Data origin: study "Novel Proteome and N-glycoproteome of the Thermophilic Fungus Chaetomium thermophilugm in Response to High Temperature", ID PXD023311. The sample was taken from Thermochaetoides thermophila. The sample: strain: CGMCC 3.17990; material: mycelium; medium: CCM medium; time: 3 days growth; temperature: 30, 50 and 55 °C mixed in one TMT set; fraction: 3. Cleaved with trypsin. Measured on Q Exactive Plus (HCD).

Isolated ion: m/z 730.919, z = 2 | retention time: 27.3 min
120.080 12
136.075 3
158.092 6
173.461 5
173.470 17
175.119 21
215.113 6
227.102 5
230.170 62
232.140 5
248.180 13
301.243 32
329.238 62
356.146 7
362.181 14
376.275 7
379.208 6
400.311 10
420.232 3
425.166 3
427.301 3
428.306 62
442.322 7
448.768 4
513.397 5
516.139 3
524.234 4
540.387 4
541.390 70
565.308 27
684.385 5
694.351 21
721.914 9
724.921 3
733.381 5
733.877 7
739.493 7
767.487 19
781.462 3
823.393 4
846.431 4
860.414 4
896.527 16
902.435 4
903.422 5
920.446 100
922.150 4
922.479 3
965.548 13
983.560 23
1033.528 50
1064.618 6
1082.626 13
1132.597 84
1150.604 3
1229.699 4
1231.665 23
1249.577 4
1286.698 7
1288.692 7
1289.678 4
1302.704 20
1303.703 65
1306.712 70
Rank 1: (+229.16)-VVLPEESVFGR (prob. 0.99)
Mods: a TMT 6/10/11-plex tag on the N-terminus
Monoisotopic mass: 1459.8238 Da
Taxon: Chaetomium thermophilum
Measured neutral mass: 1459.823 Da
Labelled peaks: y1 at 175.119, y2 at 232.140, y3 at 379.208, y5 at 565.308, y6 at 694.351, y7 at 823.393, y8 at 920.446, y9 at 1033.528, y10 at 1132.597, b1 at 329.238, b2 at 428.306, b3 at 541.390, b5 at 767.487, b6 at 896.527, b7 at 983.560, b8 at 1082.626, b9 at 1229.699, y1-NH3 at 158.092, y2-NH3 at 215.113, y3-NH3 at 362.181, y8-H2O at 902.435, y8-NH3 at 903.422, b7-H2O at 965.548, b8-H2O at 1064.618, a1 at 301.243, a2 at 400.311, a3 at 513.397, a5 at 739.493, p-H2O++ at 721.914, internal-PE at 227.102, internal-PEE at 356.146, immonium F at 120.080, cleaved tag at 230.170